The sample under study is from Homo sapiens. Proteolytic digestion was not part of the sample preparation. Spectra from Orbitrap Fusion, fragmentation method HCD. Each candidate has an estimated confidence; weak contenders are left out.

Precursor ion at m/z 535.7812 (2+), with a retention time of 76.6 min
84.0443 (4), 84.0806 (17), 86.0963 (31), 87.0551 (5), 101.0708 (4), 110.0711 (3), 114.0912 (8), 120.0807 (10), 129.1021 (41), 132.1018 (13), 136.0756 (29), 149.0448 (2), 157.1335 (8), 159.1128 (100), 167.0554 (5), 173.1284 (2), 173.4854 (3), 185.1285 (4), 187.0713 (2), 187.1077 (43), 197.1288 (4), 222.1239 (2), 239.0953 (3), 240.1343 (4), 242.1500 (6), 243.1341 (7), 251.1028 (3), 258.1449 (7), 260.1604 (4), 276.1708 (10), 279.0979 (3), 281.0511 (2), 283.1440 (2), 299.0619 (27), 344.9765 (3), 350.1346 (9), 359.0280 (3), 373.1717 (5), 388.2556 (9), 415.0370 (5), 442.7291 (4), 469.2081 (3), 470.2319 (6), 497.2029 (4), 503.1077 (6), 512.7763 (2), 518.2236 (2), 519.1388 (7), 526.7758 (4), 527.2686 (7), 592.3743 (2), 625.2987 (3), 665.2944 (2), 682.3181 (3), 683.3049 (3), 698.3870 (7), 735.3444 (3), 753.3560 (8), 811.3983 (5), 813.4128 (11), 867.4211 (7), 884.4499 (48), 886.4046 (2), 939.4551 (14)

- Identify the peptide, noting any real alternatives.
  SVADYFKQI - 99%

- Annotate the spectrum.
  y1 (132.1018), y2 (260.1604), y3 (388.2556), y5 (698.3870), y6 (813.4128), y7 (884.4499), y7^2 (442.7291), b2 (187.1077), b3 (258.1449), b4 (373.1717), b6 (683.3049), b7 (811.3983), b8 (939.4551), b8^2 (470.2319), y1-H2O (114.0912), y2-H2O (242.1500), y2-NH3 (243.1341), y7-NH3 (867.4211), b3-H2O (240.1343), b5-H2O (518.2236), b6-H2O (665.2944), a2 (159.1128), parent-H2O^2 (526.7758), parent-NH3^2 (527.2686), int AD (187.0713), int DY-CO (251.1028), int FK (276.1708), int DY (279.0979), int ADY (350.1346), int ADYF (497.2029), immonium Q-NH3 (84.0443), immonium K-NH3 (84.0806), immonium L/I (86.0963), immonium Q (101.0708), immonium F (120.0807), immonium Y (136.0756)

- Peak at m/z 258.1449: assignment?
  m/z 258.1449 represents b3, namely the first 3 residues (SVA), charge 1+.

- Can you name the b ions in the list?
  b2, b3, b4, b6, b7 and b8.